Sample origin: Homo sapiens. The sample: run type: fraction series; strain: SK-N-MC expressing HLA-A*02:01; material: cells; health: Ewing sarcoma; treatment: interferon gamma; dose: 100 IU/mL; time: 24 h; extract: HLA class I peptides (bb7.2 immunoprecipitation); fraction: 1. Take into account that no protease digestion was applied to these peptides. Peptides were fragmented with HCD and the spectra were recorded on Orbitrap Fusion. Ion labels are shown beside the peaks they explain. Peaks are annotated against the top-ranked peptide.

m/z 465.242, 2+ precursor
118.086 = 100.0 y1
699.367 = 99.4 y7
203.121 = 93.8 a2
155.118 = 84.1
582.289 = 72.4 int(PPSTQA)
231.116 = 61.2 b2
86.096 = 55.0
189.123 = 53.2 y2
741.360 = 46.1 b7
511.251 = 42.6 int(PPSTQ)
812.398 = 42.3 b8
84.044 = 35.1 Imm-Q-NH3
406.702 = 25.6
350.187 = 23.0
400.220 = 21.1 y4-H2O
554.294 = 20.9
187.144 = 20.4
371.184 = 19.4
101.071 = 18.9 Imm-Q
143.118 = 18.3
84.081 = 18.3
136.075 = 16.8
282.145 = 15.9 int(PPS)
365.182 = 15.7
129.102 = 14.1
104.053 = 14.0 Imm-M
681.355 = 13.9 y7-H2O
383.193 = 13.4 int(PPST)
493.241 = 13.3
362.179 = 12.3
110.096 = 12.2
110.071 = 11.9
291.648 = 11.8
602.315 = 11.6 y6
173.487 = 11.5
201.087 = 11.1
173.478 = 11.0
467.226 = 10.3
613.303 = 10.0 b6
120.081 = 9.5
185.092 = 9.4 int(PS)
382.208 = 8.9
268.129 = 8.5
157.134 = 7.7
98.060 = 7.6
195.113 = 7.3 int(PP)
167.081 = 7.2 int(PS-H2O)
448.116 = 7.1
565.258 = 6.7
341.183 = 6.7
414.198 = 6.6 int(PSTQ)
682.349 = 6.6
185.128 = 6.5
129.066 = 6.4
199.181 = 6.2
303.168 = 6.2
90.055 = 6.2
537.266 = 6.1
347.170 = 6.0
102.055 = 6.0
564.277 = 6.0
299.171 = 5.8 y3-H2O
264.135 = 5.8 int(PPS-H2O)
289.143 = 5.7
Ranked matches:
- VMPPSTQAV | confident, 99%
Formula: C40H68N10O13S
Calculated mass: 928.4688 Da
Bond coverage: 5 of 8
Taxon: Homo sapiens
Order not shown by the fragments: V1-M2, P4-T6